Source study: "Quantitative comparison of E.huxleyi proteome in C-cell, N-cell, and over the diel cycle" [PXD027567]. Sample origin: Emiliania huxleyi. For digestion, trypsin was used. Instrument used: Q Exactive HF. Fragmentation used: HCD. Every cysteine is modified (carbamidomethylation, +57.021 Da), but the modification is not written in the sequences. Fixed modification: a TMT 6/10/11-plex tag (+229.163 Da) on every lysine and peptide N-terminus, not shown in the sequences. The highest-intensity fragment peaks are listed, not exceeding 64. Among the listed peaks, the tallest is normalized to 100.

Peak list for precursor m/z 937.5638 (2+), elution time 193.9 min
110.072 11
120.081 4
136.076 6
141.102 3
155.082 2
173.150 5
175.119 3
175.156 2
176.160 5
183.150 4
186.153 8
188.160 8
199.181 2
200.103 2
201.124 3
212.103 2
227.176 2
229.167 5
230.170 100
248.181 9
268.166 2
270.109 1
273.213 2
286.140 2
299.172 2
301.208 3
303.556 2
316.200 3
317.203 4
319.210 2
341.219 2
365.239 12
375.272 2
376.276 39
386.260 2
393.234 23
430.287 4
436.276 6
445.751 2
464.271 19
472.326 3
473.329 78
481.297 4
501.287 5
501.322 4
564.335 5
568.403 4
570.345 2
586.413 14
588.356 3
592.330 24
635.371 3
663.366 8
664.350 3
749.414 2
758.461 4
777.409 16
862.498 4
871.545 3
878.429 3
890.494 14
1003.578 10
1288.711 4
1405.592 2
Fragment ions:
y1: 376.28
y2: 473.33
y3: 586.41
y5: 758.46
y6: 871.55
y6^2+: 436.28
b1: 393.23
b2: 464.27
b3: 592.33
b4: 663.37
b5: 777.41
b6: 890.49
b7: 1003.58
b10: 1288.71
y3-18: 568.40
a1: 365.24
a3: 564.34
a4: 635.37
a5: 749.41
a6: 862.50
LL-28 internal: 199.18
AQ internal: 200.10
LL internal: 227.18
LGD internal: 286.14
ANL internal: 299.17
NLL internal: 341.22
Imm-Y: 136.08
intact tag: 230.17
Match: YAQANLLLGDIPK (0.99)
Modifications: only the fixed ones
Error: +2.8 ppm
Explained intensity: 75%
Bonds covered: 11 of 12
Neutral mass: 1873.113 Da
Stretches of unproven order: G9-D10